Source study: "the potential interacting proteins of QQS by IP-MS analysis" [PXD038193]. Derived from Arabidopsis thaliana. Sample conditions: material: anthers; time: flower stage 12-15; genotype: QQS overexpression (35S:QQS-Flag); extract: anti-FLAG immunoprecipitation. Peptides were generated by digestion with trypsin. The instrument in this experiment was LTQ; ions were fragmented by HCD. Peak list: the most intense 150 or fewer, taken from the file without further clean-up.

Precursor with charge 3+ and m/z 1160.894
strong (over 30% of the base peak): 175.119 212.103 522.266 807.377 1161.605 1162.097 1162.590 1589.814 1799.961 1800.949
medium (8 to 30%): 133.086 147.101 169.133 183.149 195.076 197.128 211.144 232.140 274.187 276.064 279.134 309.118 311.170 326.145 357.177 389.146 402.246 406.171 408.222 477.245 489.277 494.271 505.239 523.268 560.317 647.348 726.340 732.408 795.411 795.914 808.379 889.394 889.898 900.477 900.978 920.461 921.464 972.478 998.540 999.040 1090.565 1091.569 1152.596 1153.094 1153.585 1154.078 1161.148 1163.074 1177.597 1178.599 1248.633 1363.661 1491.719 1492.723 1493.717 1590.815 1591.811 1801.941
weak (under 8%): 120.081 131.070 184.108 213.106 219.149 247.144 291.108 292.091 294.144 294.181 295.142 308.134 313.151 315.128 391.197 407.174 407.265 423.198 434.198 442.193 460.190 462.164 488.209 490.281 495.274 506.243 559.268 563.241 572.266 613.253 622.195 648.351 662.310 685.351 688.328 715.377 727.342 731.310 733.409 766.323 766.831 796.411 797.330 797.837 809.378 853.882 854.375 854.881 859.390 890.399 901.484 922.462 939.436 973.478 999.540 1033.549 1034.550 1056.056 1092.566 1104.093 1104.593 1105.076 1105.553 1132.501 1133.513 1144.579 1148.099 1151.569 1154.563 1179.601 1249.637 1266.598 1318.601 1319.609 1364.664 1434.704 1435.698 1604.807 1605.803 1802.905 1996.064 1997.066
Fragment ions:
175.119: y1 +R
274.187: y2 +V
402.246: y3 +Q
489.277: y4 +S
560.317: y5 +A
647.348: y6 +S
807.377: y7 +C(cam)
920.461: y8 +L
1033.549: y9 +L
1090.565: y10 +G
1177.597: y11 +S
1248.633: y12 +A
1363.661: y13 +D
1434.704: y14 +A
1491.719: y15 +G
1604.807: y16 +I
247.144: b2 +FV
688.328: b6
859.390: b8 +GN
972.478: b9 +I
1132.501: b10 +C(cam)
1318.601: b12 +SV
219.149: a2
295.142: PSQ-H2O internal
313.151: PSQ internal
315.128: QEG internal
357.177: IGAD internal
389.146: C(cam)DL internal
442.193: PSQE internal
462.164: SVC(cam)D internal
613.253: PSQEGN internal
120.081: Imm-F
490.281: y4 M+1
648.351: y6 M+1
808.379: y7 M+1
809.378: y7 M+2
921.464: y8 M+1
922.462: y8 M+2
973.478: b9 M+1
1034.550: y9 M+1
1091.569: y10 M+1
1092.566: y10 M+2
1133.513: b10 M+1
1178.599: y11 M+1
1179.601: y11 M+2
1249.637: y12 M+1
1319.609: b12 M+1
1364.664: y13 M+1
1435.698: y14 M+1
1492.723: y15 M+1
1493.717: y15 M+2
1605.803: y16 M+1
Peptide call: FVPSQEGNIC(cam)SVC(cam)DLAVIGADASGLLC(cam)SASQVR (almost certain)
Chemical formula: C145H238N42O51S3
Bond coverage: 22 of 32
Observed mass: 3479.660 Da
Order not fixed by the main ion series: F1-V2, P3-E6, G7-N8, S11-V12, C13-V17
Apparently also in the isolation window: NPNPVPIPLIDVNYLVESDGR (2+, m/z 1161.11): b2 212.103, y2 232.140, b3 326.145, b4 423.198, y4 434.198, b5 522.266, y5 563.241, y6 662.310, b7 732.408, y10 1151.569, y11 1266.598, y14 1589.814, y16 1799.961, y18 1996.064